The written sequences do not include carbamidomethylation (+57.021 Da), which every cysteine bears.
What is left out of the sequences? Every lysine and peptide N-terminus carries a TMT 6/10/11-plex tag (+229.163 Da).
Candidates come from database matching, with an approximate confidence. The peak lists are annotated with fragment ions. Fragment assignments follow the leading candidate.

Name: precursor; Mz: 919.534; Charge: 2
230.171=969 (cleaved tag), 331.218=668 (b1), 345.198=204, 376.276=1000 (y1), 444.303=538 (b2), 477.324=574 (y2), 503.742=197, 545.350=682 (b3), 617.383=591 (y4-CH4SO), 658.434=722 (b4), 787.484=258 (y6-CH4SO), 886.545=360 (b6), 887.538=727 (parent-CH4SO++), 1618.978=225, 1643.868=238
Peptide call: TLTLIDTGIGM(+15.99)TK [50%] or TLTIIDTGIGM(+15.99)TK [50%]
The sequence fits with Ile and with Leu.
Neutral mass: 1837.053 Da

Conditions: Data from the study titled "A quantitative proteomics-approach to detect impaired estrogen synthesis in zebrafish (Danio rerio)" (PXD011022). The specimen is from Danio rerio. Sample details: material: testis; time: 21 days exposure. The sample was digested using trypsin. Note that the instrument was Q Exactive.